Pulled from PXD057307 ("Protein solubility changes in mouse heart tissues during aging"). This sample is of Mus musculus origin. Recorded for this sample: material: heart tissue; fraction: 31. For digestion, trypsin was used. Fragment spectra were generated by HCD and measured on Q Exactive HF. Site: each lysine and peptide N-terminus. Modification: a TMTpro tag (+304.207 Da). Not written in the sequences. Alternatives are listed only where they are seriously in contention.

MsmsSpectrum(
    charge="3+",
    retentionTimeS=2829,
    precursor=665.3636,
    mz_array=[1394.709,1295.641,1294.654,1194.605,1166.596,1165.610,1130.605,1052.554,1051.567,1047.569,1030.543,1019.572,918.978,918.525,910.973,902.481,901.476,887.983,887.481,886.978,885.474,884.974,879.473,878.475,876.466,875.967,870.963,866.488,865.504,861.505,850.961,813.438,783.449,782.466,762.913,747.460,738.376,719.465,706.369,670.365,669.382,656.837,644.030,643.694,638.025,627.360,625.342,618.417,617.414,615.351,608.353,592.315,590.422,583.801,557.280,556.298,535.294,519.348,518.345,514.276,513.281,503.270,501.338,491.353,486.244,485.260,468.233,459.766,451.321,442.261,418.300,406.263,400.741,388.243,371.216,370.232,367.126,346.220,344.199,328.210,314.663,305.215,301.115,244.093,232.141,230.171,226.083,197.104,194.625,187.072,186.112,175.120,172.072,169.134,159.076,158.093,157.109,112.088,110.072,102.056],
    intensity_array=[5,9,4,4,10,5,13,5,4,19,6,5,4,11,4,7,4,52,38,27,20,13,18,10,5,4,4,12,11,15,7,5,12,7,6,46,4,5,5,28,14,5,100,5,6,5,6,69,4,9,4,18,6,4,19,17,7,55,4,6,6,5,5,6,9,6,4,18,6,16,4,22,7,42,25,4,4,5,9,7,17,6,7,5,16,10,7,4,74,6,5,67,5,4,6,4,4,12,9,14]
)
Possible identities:
1) TLVENGEM[+15.9949]ILADGRR: 99%
Formula: C77[13C]7H145N23[15N]2O28S
Explained intensity: 62%
Protein: von Willebrand factor A domain-containing protein 8 (Vwa8, Q8CC88)
Species: Mus musculus
Fragment annotation:
ion	m/z
immonium E	102.056
immonium R-NH3	112.088
y1-H2O	157.109
y1-NH3	158.093
internal GE-CO	159.076
internal NG	172.072
y1	175.120
y3-NH3++	186.112
internal GE	187.072
y3++	194.625
internal EN-H2O	226.083
internal EN	244.093
internal ENG	301.115
cleaved tag	305.215
y6++	344.199
y3-H2O	370.232
y3-NH3	371.216
y3	388.243
y7++	400.741
b1	406.263
y4-H2O	485.260
y4-NH3	486.244
a2	491.353
b2-H2O	501.338
y4	503.270
b2	519.348
y5-H2O	556.298
y5-NH3	557.280
a3	590.422
b3	618.417
parent-CH4SO+++	644.030
y6-H2O	669.382
y6-NH3	670.365
y13-CH4SO++	706.369
a4	719.465
y13++	738.376
b4	747.460
y7-H2O	782.466
y7-NH3	783.449
b5	861.505
b14-H2O++	901.476
b6	918.525
a7	1019.572
b7-NH3	1030.543
b7	1047.569
b8-CH4SO	1130.605
b8	1194.605